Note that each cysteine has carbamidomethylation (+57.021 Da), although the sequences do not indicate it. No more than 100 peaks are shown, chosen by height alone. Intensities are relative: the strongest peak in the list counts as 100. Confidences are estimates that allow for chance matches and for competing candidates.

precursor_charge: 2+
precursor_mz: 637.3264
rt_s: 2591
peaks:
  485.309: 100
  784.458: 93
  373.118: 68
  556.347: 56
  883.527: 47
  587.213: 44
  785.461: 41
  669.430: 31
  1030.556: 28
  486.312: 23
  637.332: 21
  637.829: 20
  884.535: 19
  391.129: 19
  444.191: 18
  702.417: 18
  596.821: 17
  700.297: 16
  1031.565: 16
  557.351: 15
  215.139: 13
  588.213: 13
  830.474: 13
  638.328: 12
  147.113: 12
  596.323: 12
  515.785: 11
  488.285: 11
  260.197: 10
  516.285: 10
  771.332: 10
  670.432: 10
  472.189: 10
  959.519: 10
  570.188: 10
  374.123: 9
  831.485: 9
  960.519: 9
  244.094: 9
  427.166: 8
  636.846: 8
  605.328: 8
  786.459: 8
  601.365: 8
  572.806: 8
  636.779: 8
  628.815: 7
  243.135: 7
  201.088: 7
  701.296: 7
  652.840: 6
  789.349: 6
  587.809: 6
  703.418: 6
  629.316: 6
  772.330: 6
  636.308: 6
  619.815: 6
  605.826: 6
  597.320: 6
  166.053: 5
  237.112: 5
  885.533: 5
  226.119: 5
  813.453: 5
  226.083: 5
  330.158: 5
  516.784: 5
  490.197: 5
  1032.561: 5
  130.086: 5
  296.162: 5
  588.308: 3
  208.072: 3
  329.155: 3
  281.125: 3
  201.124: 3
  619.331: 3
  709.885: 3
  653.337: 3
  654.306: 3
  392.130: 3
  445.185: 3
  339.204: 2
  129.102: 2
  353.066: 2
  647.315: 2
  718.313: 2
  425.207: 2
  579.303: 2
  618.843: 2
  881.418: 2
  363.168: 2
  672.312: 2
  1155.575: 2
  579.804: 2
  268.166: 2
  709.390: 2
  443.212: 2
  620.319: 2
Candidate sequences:
#1 ENM(ox)VDLAPQLK (confidence 0.99)
Modifications: oxidation on M3
Elemental formula: C54H92N14O19S
Monoisotopic mass: 1272.6384 Da
Precursor error: -0.1 ppm
Share of listed intensity explained: 75%
Bonds covered: 9 of 10
From protein: LETM1 domain-containing protein LETM2, mitochondrial (LETM2, Q2VYF4)
Position in protein: 424-434
Measured neutral mass: 1272.638 Da
Peak annotations:
* 129.10 = y(1)-H2O
* 130.09 = y(1)-NH3
* 147.11 = y(1)
* 226.08 = b(2)-H2O
* 226.12 = internal-PQ
* 244.09 = b(2)
* 260.20 = y(2)
* 339.20 = internal-PQL
* 373.12 = b(3)-H2O
* 374.12 = b(3)-H2O 13C
* 391.13 = b(3)
* 392.13 = b(3) 13C
* 472.19 = b(4)-H2O
* 485.31 = y(4)
* 486.31 = y(4) 13C
* 490.20 = b(4)
* 515.79 = y(9)^2
* 516.29 = y(9)^2 13C
* 516.78 = y(9)^2 13C2
* 556.35 = y(5)
* 557.35 = y(5) 13C
* 572.81 = y(10)^2
* 587.21 = b(5)-H2O
* 588.21 = b(5)-H2O 13C
* 605.33 = p-CH4SO^2
* 605.83 = p-CH4SO^2 13C
* 628.82 = p-NH3^2
* 629.32 = p-NH3^2 13C
* 637.33 = p^2
* 637.83 = p^2 13C
* 638.33 = p^2 13C2
* 654.31 = b(6)-CH4SO
* 669.43 = y(6)
* 670.43 = y(6) 13C
* 700.30 = b(6)-H2O
* 701.30 = b(6)-H2O 13C
* 718.31 = b(6)
* 771.33 = b(7)-H2O
* 772.33 = b(7)-H2O 13C
* 784.46 = y(7)
* 785.46 = y(7) 13C
* 786.46 = y(7) 13C2
* 789.35 = b(7)
* 883.53 = y(8)
* 884.54 = y(8) 13C
* 885.53 = y(8) 13C2
* 1030.56 = y(9)
* 1031.57 = y(9) 13C
* 1032.56 = y(9) 13C2

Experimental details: The sample is from Homo sapiens. Enzyme used for proteolysis: trypsin. Fragmented by HCD.